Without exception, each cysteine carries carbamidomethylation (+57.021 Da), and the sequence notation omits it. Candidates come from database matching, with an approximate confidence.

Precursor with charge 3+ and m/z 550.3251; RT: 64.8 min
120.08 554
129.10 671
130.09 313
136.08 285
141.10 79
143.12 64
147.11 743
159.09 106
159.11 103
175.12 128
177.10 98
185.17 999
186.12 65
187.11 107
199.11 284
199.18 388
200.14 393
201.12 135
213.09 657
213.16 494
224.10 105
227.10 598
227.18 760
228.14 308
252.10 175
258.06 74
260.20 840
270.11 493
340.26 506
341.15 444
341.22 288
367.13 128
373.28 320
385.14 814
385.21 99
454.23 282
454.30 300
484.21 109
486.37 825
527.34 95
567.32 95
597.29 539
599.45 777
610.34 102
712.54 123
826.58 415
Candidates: {"IVDGPDPENIILILK": 0.99}
Calculated mass: 1647.9447 Da | Precursor error: +5.3 ppm | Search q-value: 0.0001 | Protein: DnaJ heat shock protein family (Hsp40) member C13 (Dnajc13, D4AFX7) | Protein's organism: Mus musculus | Measured neutral mass: 1647.953 Da
Interpreted peaks:
  147.11 y1+
  260.20 y2+
  373.28 y3+
  486.37 y4+
  599.45 y5+
  712.54 y6+
  826.58 y7+
  213.16 b2+
  597.29 b6+
  129.10 y1-H2O+
  130.09 y1-NH3+
  185.17 a2+
  270.11 int(DGP)
  340.26 int(IIL)
  341.15 int(PEN)
  341.22 int(NII)
  385.14 int(DGPD)
  454.23 int(PENI)
  454.30 int(NIIL)
  567.32 int(PENII)

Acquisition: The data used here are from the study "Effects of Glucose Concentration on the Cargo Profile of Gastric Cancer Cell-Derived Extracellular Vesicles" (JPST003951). Organism of origin: Mus musculus. Recorded for this sample: strain: GAN-KP gastric cancer cells; material: extracellular vesicles from conditioned medium. Enzymatic digestion was performed using trypsin. Run on Q Exactive.